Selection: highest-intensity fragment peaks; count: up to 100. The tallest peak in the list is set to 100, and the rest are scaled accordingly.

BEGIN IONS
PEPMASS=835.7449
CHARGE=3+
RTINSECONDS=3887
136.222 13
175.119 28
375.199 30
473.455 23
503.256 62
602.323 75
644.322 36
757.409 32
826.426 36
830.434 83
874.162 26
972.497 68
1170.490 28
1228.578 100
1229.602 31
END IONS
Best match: [+57.0215]-KLETDISQIQGEM[+15.9949]EDIVQEAR
Posterior probability: 0.35
Not ruled out: none close
Peak labels:
  175.12 y1 +R
  375.20 y3 +EA
  503.26 y4 +Q
  602.32 y5 +V
  830.43 y7 +DI
  644.32 b5
  757.41 b6 +I
  972.50 b8 +SQ
  1228.58 y11-CH4SO
  826.43 b7-H2O

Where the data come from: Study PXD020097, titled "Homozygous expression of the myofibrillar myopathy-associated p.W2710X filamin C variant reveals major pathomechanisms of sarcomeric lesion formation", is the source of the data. The sample material stems from Mus musculus. Sample conditions: material: soleus muscle fiber sarcoplasm, laser-microdissected; extract: tryptic digest. Proteolytic enzyme: trypsin. Instrument for these spectra: Q Exactive.